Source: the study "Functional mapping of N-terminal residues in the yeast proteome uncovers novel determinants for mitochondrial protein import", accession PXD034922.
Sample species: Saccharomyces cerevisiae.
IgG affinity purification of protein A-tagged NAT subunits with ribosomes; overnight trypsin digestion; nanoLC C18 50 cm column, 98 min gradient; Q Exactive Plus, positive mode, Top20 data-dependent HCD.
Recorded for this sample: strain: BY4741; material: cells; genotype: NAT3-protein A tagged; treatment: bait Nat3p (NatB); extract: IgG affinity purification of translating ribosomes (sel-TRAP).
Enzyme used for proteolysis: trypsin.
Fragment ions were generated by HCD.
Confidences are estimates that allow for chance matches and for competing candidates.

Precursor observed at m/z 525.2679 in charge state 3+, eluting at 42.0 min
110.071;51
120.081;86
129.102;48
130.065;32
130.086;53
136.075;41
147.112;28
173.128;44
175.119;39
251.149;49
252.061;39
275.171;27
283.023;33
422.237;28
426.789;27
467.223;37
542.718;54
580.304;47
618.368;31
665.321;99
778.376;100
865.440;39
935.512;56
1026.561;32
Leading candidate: LHTDIESLNEFQK
Match probability: 99%
Modified residues: none
Molecular formula: C69H108N18O24
Monoisotopic mass: 1572.7784 Da
Mass error: +2.2 ppm
Explained intensity: 62%
Bonds covered: 8 of 12
Source protein: Regulator of Ty1 transposition protein 107 (RTT107, P38850)
Taxon: Saccharomyces cerevisiae
Precursor neutral mass: 1572.782 Da
Labelled peaks:
  147.112 y1 +K
  275.171 y2 +Q
  422.237 y3 +F
  665.321 y5 +NE
  865.440 y7 +SL
  251.149 b2 +LH
  467.223 b4 +TD
  580.304 b5 +I
  129.102 y1-H2O
  130.086 y1-NH3
  778.376 b7-H2O
  110.071 immonium H
  120.081 immonium F